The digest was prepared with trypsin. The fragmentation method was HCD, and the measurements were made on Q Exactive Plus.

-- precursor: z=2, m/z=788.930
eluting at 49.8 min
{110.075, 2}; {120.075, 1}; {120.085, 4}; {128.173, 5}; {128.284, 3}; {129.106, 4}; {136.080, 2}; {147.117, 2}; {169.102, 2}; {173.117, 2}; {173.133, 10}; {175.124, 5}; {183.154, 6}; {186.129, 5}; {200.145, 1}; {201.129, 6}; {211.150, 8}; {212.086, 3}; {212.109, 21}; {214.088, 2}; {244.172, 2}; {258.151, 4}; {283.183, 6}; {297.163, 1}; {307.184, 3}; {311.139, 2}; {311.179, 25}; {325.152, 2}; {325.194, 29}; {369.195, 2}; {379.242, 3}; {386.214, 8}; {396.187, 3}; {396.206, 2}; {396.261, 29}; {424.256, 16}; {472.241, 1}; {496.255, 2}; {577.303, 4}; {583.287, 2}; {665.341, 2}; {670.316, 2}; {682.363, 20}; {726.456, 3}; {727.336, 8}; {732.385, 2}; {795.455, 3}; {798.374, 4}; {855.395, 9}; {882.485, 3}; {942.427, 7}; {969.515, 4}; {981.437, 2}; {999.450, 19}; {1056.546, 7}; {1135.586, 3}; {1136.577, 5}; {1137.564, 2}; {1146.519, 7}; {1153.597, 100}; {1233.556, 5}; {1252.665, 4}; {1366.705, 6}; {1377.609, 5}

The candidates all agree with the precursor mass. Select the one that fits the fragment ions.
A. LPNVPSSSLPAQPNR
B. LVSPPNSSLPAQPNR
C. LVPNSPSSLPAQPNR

The peptide is LPNVPSSSLPAQPNR (A).

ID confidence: 0.99
Peak annotations: y(3) at 386.214 | y(6) at 682.363 | y(7) at 795.455 | y(8) at 882.485 | y(9) at 969.515 | y(10) at 1056.546 | y(11) at 1153.597 | y(11)++ at 577.303 | y(12) at 1252.665 | y(13) at 1366.705 | y(14)++ at 732.385 | b(4) at 424.256 | y(6)-NH3 at 665.341 | y(11)-H2O at 1135.586 | y(11)-NH3 at 1136.577 | a(4) at 396.261 | internal PSSSL at 472.241